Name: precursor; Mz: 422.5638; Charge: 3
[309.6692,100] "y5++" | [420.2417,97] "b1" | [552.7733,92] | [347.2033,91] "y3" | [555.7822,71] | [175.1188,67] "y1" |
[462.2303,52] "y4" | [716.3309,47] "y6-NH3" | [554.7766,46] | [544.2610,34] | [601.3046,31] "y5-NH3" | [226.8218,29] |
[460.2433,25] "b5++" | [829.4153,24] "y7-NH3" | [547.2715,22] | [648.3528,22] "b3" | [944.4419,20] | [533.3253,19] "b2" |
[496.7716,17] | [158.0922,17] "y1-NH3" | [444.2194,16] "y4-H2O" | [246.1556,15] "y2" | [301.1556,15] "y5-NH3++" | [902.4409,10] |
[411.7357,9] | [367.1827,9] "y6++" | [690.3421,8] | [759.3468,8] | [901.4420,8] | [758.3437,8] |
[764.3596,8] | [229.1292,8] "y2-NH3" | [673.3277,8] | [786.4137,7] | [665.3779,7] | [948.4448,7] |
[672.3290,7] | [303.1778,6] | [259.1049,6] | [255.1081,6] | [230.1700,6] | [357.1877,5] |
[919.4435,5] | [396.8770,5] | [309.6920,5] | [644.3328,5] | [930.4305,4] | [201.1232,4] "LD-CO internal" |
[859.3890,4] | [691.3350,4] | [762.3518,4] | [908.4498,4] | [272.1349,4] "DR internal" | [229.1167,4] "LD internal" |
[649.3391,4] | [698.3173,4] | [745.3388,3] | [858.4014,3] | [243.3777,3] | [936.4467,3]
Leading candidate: [TMTpro]-DLDRDTAR
Conf.: 0.99
Lower-ranked matches: nothing close
Mods: a TMTpro tag on the N-terminus
Monoisotopic mass: 1264.6696 Da
Mass error: -0.0 ppm
Explained intensity: 56%
Bond coverage: 7 of 7
Precursor neutral mass: 1264.670 Da

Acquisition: Cleaved with trypsin. Spectrometer: Orbitrap Fusion Lumos.